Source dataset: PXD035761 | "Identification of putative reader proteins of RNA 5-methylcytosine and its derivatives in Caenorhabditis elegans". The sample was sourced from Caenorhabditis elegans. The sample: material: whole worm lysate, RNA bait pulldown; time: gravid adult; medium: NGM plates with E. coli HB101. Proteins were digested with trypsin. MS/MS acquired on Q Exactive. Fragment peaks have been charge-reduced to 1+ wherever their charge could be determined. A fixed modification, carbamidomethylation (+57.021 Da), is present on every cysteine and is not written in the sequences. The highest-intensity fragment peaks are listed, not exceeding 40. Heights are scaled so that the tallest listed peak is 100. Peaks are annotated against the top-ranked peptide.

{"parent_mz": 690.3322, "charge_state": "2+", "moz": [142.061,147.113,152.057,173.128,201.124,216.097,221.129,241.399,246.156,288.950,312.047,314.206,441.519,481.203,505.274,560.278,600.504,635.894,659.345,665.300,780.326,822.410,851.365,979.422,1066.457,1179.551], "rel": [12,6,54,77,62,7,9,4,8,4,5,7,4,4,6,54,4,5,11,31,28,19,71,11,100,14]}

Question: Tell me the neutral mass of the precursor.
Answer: 1378.650 Da, found by subtracting 1.00728 from the m/z and multiplying the difference by 2.

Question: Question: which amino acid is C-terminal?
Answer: Arginine, i.e. R.

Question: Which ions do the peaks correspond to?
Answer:
| m/z | ion |
|---|---|
| 173.128 | a2 |
| 201.124 | b2 |
| 216.097 | int(SQ) |
| 314.206 | b3 |
| 481.203 | y9-H2O++ |
| 505.274 | y5 |
| 665.300 | y6 |
| 780.326 | y7 |
| 851.365 | y8 |
| 979.422 | y9 |
| 1066.457 | y10 |
| 1179.551 | y11 |

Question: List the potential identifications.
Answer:
- SIISQADCGSVSR, probability 99%

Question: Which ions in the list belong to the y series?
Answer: y5, y6, y7, y8, y9, y10 and y11.

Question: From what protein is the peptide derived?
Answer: WD_REPEATS_REGION domain-containing protein (CELE_K05C4.5, Q9XUU8), residues 453 to 465.